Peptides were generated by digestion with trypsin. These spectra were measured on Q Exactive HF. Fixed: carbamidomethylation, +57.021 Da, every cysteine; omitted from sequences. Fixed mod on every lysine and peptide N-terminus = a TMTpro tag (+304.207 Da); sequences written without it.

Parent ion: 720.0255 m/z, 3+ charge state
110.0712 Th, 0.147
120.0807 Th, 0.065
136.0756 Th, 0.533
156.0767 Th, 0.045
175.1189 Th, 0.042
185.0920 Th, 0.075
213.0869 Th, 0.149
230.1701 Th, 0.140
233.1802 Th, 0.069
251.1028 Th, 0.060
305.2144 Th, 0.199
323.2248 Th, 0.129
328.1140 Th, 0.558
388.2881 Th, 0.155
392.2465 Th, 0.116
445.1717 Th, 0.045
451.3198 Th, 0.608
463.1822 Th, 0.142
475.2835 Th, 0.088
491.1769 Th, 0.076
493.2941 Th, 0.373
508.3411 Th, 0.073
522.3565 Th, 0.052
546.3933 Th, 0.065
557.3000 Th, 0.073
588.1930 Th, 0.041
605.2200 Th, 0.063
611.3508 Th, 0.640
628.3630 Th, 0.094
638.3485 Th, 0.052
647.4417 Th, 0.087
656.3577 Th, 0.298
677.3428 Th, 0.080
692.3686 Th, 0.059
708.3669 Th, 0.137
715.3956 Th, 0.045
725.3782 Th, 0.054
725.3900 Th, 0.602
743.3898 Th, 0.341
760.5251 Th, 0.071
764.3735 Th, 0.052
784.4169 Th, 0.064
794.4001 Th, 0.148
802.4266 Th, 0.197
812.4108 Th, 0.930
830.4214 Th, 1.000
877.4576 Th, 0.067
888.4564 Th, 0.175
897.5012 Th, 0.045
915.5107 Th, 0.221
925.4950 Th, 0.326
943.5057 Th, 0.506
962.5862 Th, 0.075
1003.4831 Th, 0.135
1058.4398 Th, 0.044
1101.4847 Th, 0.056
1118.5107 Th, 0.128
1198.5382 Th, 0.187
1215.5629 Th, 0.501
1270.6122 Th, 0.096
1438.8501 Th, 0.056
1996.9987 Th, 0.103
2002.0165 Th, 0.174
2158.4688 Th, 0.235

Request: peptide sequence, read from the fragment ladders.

The precursor at m/z 720.0255, charge 3+, has a neutral mass of 2157.055 Da.

y series read C-terminus first; origin at water plus a proton (19.018):
y1 451.3198: +432.3020 = K(+304.21)
y2 611.3508: +160.0310 = C(+57.02)
y3 725.3900: +114.0392 = N
y4 888.4564: +163.0664 = Y
y5 1003.4831: +115.0267 = D
y6 1118.5107: +115.0276 = D
y7 1215.5629: +97.0522 = P
From: last y ion; to: whole peptide (MH+); difference: 942.50 = residues not identified by this step

b ions, from the N-terminus, starting at a proton (1.007):
b1 392.2465: +391.2392 = S with the terminal +304.21
b2 493.2941: +101.0476 = T
b3 656.3577: +163.0636 = Y
b4 743.3898: +87.0321 = S
b5 830.4214: +87.0316 = S
b6 943.5057: +113.0843 = L/I
b? 1270.6122: +327.1065 = residues not identified by this step

Peptide matched to the spectrum: STYSSLPDDYNCK, computed mass 2157.055 Da. Note that the steps do not separate L from I.

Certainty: 0.99
Peaks accounted for: 451.3198: y1 | 611.3508: y2 | 725.3900: y3 | 888.4564: y4 | 1003.4831: y5 | 1118.5107: y6 | 1215.5629: y7 | 392.2465: b1 | 493.2941: b2 | 656.3577: b3 | 743.3898: b4 | 830.4214: b5 | 943.5057: b6 | 1270.6122: b9 | 708.3669: y3-NH3 | 1101.4847: y6-NH3 | 1198.5382: y7-NH3 | 475.2835: b2-H2O | 638.3485: b3-H2O | 725.3782: b4-H2O | 812.4108: b5-H2O | 925.4950: b6-H2O | 628.3630: a3 | 715.3956: a4 | 802.4266: a5 | 915.5107: a6 | 185.0920: int(PD-CO) | 213.0869: int(PD) | 251.1028: int(YS) | 328.1140: int(PDD) | 491.1769: int(PDDY) | 605.2200: int(PDDYN) | 136.0756: Y immonium | 305.2144: tag ion